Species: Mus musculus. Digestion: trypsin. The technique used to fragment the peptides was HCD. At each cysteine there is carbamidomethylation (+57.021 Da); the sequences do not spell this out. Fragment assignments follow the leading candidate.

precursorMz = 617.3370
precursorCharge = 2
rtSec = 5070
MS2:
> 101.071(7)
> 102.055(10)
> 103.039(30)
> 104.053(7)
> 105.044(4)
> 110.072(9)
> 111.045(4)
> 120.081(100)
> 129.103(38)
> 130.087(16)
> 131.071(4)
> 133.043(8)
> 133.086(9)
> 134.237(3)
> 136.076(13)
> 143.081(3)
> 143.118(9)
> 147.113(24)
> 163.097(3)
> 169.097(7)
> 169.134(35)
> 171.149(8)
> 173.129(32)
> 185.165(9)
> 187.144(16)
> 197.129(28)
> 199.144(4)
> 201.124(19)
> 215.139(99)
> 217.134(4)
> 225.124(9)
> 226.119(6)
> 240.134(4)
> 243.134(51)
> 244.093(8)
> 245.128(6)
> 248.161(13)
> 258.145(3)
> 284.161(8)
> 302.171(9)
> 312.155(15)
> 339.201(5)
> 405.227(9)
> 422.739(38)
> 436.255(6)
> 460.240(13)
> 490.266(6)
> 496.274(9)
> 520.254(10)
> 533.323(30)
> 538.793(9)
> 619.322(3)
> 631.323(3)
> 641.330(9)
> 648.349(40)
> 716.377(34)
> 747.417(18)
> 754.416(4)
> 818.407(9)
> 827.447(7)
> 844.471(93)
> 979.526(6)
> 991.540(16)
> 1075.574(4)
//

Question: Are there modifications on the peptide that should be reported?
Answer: No, none.

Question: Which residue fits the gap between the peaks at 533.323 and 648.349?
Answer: Observed 115.026, residue mass 115.027, matched to aspartate (D).

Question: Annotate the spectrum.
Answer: 147.11 -> y1+ +K | 533.32 -> y4+ +VMR | 648.35 -> y5+ +D | 747.42 -> y6+ +V | 844.47 -> y7+ +P | 422.74 -> y7++ | 991.54 -> y8+ +F | 496.27 -> y8++ | 243.13 -> b2+ +EL | 129.10 -> y1-H2O+ | 130.09 -> y1-NH3+ | 631.32 -> y5-NH3+ | 827.45 -> y7-NH3+ | 225.12 -> b2-H2O+ | 102.06 -> a1+ | 215.14 -> a2+ | 169.13 -> internal-PV-CO | 197.13 -> internal-PV | 217.13 -> internal-FP-CO | 245.13 -> internal-FP | 312.16 -> internal-PVD | 104.05 -> imm(M) | 120.08 -> imm(F)

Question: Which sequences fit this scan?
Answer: ELFPVDVMRK, 99%